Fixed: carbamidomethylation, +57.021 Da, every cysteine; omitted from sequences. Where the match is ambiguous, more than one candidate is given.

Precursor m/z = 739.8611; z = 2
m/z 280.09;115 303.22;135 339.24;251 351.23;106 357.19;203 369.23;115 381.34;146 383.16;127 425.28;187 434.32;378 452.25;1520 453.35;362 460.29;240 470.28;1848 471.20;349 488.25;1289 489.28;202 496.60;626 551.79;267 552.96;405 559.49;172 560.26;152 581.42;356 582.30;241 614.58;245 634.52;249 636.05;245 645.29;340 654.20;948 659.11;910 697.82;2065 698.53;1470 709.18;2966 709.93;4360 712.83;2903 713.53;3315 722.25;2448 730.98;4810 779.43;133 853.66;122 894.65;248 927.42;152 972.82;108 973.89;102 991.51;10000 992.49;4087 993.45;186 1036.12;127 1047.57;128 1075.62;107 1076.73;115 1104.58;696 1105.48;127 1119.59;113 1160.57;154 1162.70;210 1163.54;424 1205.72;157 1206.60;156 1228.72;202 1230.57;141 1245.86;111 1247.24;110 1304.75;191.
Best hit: TATTLPDDM[Oxidation]ITQR
Reliability: 99%
Close rivals: none
Molecular formula: C60H103N17O24S | Calculated mass: 1477.7083 Da | Matched intensity: 47% | Source protein: DnaJ homolog subfamily C member 1 (DNAJC1, Q96KC8) | Observed mass: 1477.708 Da | Order taken from the database: T1-A2, P6-R13
Assigned peaks: 357.19 -> b4-18; 460.29 -> a5; 470.28 -> b5-18; 471.20 -> b5-18 13C; 488.25 -> b5; 489.28 -> b5 13C; 496.60 -> y8^2; 552.96 -> y9^2; 654.20 -> y11^2; 730.98 -> prec-18^2; 991.51 -> y8; 992.49 -> y8 13C; 1104.58 -> y9; 1105.48 -> y9 13C

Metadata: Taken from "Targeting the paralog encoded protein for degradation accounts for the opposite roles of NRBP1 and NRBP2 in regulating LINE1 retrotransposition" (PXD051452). The sample was obtained from Homo sapiens. Experimental condition: strain: MCF-7; material: cells; extract: immunoprecipitate, in-gel trypsin digest. Digestion protease: trypsin. Fragments were measured at unit resolution, so match them within 0.5 m/z.